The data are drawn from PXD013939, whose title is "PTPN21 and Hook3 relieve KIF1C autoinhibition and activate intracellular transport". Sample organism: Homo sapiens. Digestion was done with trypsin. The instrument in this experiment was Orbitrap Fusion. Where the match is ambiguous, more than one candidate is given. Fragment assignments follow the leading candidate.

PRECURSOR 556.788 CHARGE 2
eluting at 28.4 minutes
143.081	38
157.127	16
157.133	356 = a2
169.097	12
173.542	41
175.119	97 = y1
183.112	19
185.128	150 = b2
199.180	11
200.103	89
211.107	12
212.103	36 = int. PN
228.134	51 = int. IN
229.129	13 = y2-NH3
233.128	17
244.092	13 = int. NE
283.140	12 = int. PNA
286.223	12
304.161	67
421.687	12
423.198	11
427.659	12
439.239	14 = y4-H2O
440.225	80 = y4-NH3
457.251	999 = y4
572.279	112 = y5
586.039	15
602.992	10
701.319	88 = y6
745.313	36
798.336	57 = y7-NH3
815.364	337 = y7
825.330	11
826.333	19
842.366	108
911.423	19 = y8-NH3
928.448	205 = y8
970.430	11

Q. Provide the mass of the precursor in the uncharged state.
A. From (m/z − 1.00728) × 2 we get 1111.561 Da.

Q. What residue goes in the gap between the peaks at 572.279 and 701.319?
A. A gap of 129.040 fits glutamate (E), residue mass 129.043.

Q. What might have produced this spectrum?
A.
  AIINEDPNAR (confidence 0.99)

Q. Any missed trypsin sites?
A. None present.

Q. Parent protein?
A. Kinesin-like protein KIF1C (KIF1C, O43896), residues 352 to 361.

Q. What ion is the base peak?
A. m/z 457.251: y4, the last 4 residues (PNAR), charge 1+.

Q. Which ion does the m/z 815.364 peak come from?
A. mz=815.364; ion=y7; description=the last 7 residues (NEDPNAR), charge 1+